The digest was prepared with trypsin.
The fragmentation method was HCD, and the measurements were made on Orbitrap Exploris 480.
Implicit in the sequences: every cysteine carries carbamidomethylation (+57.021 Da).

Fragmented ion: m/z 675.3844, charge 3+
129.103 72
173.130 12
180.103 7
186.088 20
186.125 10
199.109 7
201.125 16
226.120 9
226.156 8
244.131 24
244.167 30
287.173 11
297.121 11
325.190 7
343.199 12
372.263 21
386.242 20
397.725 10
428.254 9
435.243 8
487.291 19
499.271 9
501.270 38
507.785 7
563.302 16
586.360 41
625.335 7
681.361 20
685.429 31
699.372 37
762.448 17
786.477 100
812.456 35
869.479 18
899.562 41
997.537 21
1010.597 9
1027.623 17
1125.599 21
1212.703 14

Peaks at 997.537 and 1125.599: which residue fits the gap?
The residue mass of glutamine (Q) is 128.059, which matches the gap of 128.062.

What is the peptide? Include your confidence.
- TGKVDPTLGQQITVVDKPK, probability 99%

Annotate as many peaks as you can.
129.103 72 y1-H2O
173.130 12 internal-TV-CO
180.103 7 unassigned
186.088 20 internal-GQ
186.125 10 internal-GK
199.109 7 internal-PT
201.125 16 internal-TV
226.120 9 unassigned
226.156 8 y2-H2O
244.131 24 internal-DK
244.167 30 y2
287.173 11 b3
297.121 11 unassigned
325.190 7 unassigned
343.199 12 internal-KVD
372.263 21 y3
386.242 20 b4
397.725 10 b8-H2O 2+
428.254 9 unassigned
435.243 8 b9 2+
487.291 19 y4
499.271 9 b10 2+
501.270 38 b5
507.785 7 unassigned
563.302 16 b11 2+
586.360 41 y5
625.335 7 internal-PTLGQQ
681.361 20 b7-H2O
685.429 31 y6
699.372 37 b7
762.448 17 y14 2+
786.477 100 y7
812.456 35 b8
869.479 18 b9
899.562 41 y8
997.537 21 b10
1010.597 9 y9-NH3
1027.623 17 y9
1125.599 21 b11
1212.703 14 y11

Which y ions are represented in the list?
y2, y3, y4, y5, y6, y7, y8, y9, y11 and y14.